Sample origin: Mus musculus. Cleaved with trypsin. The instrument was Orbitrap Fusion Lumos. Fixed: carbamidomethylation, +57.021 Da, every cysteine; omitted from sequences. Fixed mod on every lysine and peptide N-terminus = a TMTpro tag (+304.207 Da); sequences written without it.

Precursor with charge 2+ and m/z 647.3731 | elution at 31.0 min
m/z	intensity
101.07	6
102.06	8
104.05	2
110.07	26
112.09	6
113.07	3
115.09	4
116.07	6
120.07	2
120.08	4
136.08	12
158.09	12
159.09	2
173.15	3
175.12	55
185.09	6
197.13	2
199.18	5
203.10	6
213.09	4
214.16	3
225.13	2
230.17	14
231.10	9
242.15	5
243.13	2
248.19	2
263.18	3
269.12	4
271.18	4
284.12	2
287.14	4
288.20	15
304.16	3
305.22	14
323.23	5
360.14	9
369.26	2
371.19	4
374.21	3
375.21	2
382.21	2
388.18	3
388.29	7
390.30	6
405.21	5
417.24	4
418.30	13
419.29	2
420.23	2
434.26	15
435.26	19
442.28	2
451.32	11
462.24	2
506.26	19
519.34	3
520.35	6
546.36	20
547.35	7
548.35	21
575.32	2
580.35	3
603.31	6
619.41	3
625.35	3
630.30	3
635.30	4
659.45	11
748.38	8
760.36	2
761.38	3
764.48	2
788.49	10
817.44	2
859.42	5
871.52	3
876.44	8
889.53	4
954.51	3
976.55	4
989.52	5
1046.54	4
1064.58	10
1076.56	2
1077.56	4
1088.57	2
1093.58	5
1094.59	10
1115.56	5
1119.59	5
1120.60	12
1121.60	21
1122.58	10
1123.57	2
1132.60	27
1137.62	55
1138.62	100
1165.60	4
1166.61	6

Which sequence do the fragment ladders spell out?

Since the precursor at m/z 647.3731 has charge 2+, its neutral mass is 1292.732 Da.

y series from the C-terminal end, starting value H2O + H+ (19.018):
y1 175.12: +156.10 = R
y2 304.16: +129.04 = E
y3 405.21: +101.05 = T
y4 506.26: +101.05 = T
y5 635.30: +129.04 = E
y6 748.38: +113.08 = L/I
y7 876.44: +128.06 = Q
Last y ion to MH+: 417.30 = L/I with the terminal +304.21

With a proton (1.007) as the starting point, the b ladder from the N-terminus reads:
b1 418.30: +417.29 = L/I with the terminal +304.21
b2 546.36: +128.06 = Q
b3 659.45: +113.09 = L/I
b4 788.49: +129.04 = E
b5 889.53: +101.04 = T
Beyond the last b ion, up to the whole peptide (MH+, less water): 386.20 = an unassigned stretch

Peptide: LQLETTER | calculated mass: 1292.726 Da. The masses do not tell L from I, so that choice is not read from the ladders.

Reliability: very high
Peak identities:
- Imm-Q, 101.07
- Imm-E, 102.06
- Imm-R-NH3, 112.09
- y1-NH3+, 158.09
- y1+, 175.12
- y2-NH3+, 287.14
- y2+, 304.16
- tag ion, 305.22
- int(QLE), 371.19
- y3-NH3+, 388.18
- a1+, 390.30
- y3+, 405.21
- b1+, 418.30
- y4+, 506.26
- b2+, 546.36
- y5+, 635.30
- b3+, 659.45
- y6+, 748.38
- b4+, 788.49
- y7-NH3+, 859.42
- b5-H2O+, 871.52
- y7+, 876.44
- b5+, 889.53